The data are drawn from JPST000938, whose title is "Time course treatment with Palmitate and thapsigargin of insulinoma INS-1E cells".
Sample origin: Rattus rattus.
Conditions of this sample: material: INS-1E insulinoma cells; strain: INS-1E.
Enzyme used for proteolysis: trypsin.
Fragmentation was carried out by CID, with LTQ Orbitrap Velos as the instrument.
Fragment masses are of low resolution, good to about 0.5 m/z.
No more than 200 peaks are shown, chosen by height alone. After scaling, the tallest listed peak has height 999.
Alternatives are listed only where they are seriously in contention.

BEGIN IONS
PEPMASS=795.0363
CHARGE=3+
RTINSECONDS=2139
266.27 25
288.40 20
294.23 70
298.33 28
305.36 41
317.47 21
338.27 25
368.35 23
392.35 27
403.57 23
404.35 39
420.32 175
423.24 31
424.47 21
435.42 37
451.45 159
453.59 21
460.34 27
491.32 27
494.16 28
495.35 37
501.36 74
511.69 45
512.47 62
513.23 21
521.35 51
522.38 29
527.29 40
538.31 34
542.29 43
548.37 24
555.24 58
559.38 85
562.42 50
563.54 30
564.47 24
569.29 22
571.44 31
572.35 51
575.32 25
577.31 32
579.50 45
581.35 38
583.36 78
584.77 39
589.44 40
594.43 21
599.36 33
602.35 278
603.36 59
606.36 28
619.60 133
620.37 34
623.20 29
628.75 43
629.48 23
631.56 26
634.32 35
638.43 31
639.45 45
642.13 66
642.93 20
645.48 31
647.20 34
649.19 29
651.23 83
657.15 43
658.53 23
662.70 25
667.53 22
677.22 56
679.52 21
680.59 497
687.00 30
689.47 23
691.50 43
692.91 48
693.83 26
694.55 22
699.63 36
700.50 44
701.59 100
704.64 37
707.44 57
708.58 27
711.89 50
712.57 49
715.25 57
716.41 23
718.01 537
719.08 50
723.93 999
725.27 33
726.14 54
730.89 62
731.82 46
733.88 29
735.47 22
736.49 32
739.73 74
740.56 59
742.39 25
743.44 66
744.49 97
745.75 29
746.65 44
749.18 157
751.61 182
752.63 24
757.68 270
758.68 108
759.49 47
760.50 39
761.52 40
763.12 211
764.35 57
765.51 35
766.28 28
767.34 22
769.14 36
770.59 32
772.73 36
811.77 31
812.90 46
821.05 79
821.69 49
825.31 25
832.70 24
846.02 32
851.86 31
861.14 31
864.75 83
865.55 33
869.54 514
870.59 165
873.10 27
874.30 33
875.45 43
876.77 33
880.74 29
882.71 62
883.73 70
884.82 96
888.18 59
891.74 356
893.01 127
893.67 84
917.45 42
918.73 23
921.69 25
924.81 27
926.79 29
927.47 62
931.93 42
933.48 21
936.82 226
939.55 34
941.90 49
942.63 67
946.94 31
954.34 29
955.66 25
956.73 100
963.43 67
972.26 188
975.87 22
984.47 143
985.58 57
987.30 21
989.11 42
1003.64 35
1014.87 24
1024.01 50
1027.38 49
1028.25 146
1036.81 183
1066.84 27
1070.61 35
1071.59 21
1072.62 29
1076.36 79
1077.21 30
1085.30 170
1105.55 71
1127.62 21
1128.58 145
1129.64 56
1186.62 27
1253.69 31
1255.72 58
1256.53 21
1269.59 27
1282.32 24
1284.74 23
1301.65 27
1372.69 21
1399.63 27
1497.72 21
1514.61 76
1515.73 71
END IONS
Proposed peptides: {"(ac)-ATPEASGSGRNGQGSDPAVTYYR": "very high, 99%"}
Modifications: acetylation on the N-terminus
Calculated mass: 2382.0836 Da
Precursor mass error: +1.4 ppm
Backbone bonds with an ion: 16 of 22
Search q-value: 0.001
Measured neutral mass: 2382.087 Da
Order not shown by the fragments: A1-T2, G9-N11, G14-S15, P17-A18, Y22-R23
Identified fragments: 338.27 -> y2, 501.36 -> y3, 599.36 -> b6, 602.35 -> y4, 603.36 -> y4 13C, 701.59 -> y5, 723.93 -> y21+++, 743.44 -> b8, 757.68 -> y22+++ or b16++, 864.75 -> y16++, 869.54 -> y7, 870.59 -> y7 13C, 891.74 -> b19++, 893.01 -> y17++, 936.82 -> y18++, 972.26 -> y19++, 984.47 -> y8, 985.58 -> y8 13C, 1036.81 -> y20++, 1070.61 -> b11, 1085.30 -> y21++, 1127.62 -> b12, 1128.58 -> y10, 1129.64 -> y10 13C, 1255.72 -> b13, 1256.53 -> b13 13C, 1399.63 -> b15